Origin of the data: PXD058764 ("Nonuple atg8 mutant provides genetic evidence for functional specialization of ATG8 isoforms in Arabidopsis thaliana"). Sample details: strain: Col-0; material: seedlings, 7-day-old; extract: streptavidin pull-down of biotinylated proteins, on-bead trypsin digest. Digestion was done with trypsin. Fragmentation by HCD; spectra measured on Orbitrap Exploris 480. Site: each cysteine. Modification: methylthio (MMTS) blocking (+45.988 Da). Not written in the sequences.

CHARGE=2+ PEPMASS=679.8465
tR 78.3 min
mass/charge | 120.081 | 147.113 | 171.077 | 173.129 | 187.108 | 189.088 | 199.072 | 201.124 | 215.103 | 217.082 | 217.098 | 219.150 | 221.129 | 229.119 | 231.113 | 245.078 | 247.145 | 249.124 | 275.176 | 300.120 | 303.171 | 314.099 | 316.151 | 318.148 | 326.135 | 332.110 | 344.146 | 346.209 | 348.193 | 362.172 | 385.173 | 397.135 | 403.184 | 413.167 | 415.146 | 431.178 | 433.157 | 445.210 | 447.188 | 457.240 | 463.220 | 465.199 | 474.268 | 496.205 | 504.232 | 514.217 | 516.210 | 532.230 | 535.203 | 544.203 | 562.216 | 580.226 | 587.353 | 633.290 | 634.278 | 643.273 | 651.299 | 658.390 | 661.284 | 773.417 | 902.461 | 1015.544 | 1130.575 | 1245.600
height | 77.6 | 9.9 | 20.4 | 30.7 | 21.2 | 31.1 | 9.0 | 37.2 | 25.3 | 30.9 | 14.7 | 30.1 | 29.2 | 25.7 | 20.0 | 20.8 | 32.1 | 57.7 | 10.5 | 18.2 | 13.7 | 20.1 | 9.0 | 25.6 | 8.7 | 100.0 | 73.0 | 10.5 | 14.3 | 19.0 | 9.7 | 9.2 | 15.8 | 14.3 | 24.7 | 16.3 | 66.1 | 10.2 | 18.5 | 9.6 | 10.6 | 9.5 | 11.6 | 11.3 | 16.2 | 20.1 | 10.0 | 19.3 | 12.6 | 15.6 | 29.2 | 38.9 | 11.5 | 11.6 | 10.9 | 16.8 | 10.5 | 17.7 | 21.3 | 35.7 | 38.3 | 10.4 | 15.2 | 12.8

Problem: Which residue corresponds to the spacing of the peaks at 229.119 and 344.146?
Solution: A residue mass of 115.027, that of aspartate (D), matches the observed gap of 115.027.

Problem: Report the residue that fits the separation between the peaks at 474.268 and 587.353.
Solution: Difference 113.085, in line with leucine or isoleucine (L/I) (residue mass 113.084).

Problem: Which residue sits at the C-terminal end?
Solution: K, that is, lysine.

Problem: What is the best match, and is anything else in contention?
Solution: LN[Deamidated]DLEDALQQAK
How sure: near certain, 99%
Also possible: none found

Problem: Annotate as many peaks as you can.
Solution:
- 147.11: y1
- 201.12: a2
- 229.12: b2
- 316.15: a3
- 326.14: b3-H2O
- 344.15: b3
- 346.21: y3
- 457.24: y4-NH3
- 474.27: y4
- 587.35: y5
- 658.39: y6
- 773.42: y7
- 902.46: y8
- 1015.54: y9
- 1130.58: y10
- 1245.60: y11

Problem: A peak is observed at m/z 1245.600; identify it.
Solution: The m/z 1245.600 peak is y11, meaning the last 11 residues (NDLEDALQQAK), charge 1+.

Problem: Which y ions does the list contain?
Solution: y1, y3, y4, y5, y6, y7, y8, y9, y10 and y11.

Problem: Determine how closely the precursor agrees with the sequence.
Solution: Since the calculated m/z is 679.8435, the error works out to +4.4 ppm.